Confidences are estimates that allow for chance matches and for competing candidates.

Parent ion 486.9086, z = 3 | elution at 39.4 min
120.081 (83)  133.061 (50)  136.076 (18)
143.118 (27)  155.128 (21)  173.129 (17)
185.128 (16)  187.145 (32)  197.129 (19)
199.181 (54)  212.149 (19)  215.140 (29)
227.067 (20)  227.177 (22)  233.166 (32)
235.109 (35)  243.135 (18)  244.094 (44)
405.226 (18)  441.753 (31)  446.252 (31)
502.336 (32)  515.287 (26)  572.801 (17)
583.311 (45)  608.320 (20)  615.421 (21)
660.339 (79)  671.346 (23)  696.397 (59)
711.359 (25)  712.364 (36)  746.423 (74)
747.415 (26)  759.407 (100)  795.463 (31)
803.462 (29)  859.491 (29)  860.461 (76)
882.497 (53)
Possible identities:
1. DQADFSVLHYAGK[Label:13C(6)15N(2)], very high
PTMs: a heavy SILAC label on K13
Formula: C59[13C]6H95N15[15N]2O21
Backbone bonds with an ion: 10 of 12
Protein: Myosin-14 (MYH14, Q7Z406)
Precursor neutral mass: 1457.704 Da
Order taken from the database: D1-Q2, Y10-A11
Peak labels:
155.128 y1
212.149 y2
446.252 y4
583.311 y5
696.397 y6
795.463 y7
882.497 y8
441.753 y8^2+
515.287 y9^2+
572.801 y10^2+
608.320 y11^2+
244.094 b2
227.067 b2-NH3
120.081 imm(F)
136.076 imm(Y)

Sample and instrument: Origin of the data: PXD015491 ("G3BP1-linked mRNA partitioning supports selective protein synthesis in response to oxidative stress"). Organism: Homo sapiens. Experimental condition: strain: PC-3; material: cells; extract: streptavidin pull-down of APEX-biotinylated proteins; silac mix: light empty-vector APEX control and heavy APEX-G3BP1. Digestion of the proteins employed trypsin. How were the spectra acquired? On Orbitrap Fusion Lumos, using HCD.